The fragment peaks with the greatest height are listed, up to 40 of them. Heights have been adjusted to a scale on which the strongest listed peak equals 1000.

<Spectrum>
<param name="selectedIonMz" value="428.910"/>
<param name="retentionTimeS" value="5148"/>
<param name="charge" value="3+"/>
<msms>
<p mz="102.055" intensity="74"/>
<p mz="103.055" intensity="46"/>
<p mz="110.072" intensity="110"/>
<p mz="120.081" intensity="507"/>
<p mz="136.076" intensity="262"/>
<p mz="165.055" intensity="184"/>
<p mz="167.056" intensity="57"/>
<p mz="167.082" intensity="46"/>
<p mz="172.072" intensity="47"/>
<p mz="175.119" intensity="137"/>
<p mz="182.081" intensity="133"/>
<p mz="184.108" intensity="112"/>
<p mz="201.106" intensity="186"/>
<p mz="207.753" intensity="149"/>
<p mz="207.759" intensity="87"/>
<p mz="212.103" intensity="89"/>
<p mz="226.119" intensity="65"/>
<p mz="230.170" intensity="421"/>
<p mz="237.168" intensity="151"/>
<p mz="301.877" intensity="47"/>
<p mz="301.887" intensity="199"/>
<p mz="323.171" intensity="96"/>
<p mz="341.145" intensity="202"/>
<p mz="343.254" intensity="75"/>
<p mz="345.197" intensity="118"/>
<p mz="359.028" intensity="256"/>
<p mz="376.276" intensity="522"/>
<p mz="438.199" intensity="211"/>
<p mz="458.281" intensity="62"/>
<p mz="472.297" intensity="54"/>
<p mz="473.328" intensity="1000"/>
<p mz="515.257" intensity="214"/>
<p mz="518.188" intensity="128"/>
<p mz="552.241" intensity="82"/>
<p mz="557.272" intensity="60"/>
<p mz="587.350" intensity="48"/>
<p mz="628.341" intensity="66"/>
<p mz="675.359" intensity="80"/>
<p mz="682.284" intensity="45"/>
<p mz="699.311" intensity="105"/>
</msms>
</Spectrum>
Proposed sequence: NPPQDFLPK[TMT6plex]
Estimated confidence: confident
Elemental formula: C57[13C]4H94N13[15N]O16; Explained intensity: 55%; Protein: MICOS complex subunit Mic27 (Apool, Q78IK4); Protein positions: 106-114; Protein's organism: Mus musculus
Assigned peaks:
* 120.081 = imm. F
* 184.108 = a2
* 212.103 = b2
* 226.119 = PQ internal
* 230.170 = cleaved tag
* 237.168 = y2^2+
* 323.171 = PPQ internal
* 341.145 = PQD internal
* 376.276 = y1
* 438.199 = PPQD internal
* 473.328 = y2
* 552.241 = b5
* 682.284 = b6-NH3
* 699.311 = b6

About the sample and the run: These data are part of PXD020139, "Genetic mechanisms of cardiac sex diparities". The sample material stems from Mus musculus. Enzymatic digestion was performed using trypsin. Recorded with HCD fragmentation (instrument: Q Exactive HF).